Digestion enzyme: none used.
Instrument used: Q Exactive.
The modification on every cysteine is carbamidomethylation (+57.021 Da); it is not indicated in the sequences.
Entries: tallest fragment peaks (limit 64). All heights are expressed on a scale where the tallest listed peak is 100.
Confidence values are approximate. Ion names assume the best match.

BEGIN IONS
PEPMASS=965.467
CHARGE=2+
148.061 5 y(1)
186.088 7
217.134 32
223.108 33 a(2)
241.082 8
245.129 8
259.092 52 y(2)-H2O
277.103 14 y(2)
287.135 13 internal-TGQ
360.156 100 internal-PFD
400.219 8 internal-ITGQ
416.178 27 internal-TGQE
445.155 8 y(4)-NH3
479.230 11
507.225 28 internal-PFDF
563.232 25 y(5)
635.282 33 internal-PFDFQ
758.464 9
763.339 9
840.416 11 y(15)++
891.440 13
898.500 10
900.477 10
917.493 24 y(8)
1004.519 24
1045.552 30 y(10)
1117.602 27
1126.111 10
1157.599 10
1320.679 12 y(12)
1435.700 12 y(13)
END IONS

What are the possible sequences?
SYPFDFQGAKIITGQEE (prob. 0.99)

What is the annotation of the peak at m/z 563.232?
m/z: 563.232 | Ion: y(5) | Description: the last 5 residues (TGQEE), charge 1+

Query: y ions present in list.
y1, y2, y5, y8, y10, y12, y13 and y15.